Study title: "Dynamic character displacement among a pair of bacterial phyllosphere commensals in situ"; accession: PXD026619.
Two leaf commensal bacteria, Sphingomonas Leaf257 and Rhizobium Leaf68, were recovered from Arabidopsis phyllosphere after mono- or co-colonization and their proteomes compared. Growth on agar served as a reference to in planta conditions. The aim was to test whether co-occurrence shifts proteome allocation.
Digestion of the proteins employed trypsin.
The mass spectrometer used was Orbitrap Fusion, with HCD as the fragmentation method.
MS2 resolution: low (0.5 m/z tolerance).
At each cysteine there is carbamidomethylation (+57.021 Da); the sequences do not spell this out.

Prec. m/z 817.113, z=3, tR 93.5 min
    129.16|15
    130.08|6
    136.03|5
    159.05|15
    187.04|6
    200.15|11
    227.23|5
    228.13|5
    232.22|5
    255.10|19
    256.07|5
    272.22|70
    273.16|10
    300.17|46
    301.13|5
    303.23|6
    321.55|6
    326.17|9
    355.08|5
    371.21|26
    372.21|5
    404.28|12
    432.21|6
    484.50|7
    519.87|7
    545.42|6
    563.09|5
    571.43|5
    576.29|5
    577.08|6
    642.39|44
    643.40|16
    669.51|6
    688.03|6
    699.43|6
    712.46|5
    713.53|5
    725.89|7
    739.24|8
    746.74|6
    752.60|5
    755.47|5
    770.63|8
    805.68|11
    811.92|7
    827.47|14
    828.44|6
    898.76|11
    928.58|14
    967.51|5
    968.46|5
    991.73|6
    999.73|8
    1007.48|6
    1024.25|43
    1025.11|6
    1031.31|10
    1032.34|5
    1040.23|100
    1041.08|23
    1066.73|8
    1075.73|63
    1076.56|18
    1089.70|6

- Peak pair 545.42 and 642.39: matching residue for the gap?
  Between the peaks lies a gap of 96.97, matching proline (P), for which the residue mass is 97.05.

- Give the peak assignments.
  {"232.22": "y2+", "432.21": "y4+", "545.42": "y5+", "642.39": "y6+", "827.47": "y8+", "928.58": "y9+", "898.76": "y17++", "991.73": "y19++", "1040.23": "y20++", "1075.73": "y21++", "300.17": "b2+", "371.21": "b3+", "519.87": "b9++", "725.89": "b13++", "811.92": "b15++", "1066.73": "y21-H2O++", "272.22": "a2+", "159.05": "immonium W", "372.21": "b3+ 13C", "643.40": "y6+ 13C", "828.44": "y8+ 13C"}

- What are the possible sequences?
  WLAPGEIRDGIEIATGQPITVGR, probability 99%

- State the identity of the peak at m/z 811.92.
  m/z 811.92 = b15++; the first 15 residues (WLAPGEIRDGIEIAT), charge 2+.

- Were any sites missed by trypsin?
  No cut occurred after R8, so the count is 1.